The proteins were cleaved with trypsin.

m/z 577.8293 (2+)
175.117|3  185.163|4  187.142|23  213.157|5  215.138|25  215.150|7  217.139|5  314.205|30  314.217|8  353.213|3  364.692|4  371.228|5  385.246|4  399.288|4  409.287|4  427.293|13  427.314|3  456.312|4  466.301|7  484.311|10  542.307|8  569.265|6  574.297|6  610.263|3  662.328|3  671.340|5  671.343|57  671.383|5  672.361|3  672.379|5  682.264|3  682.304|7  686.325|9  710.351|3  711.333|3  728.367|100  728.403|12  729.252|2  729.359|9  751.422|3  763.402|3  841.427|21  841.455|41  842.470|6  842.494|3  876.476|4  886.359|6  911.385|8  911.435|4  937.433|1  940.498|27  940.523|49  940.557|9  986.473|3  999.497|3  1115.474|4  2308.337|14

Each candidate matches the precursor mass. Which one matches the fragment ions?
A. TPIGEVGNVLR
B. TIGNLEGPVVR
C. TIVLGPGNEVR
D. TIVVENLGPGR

Answer: C
Matches among the b and y ions: 1 for A, 3 for B, 11 for C and 5 for D.

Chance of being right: 99%
Assigned peaks: y1 (175.117); IV-CO internal (185.163); a2 (187.142); IV internal (213.157); b2 (215.138); b3 (314.205); y7^2+ (364.692); b4-H2O (409.287); b4 (427.293); b5-H2O (466.301); b5 (484.311); y5 (574.297); y6 (671.343); y7-H2O (710.351); y7-NH3 (711.333); y7 (728.367); y8 (841.455); y9 (940.523)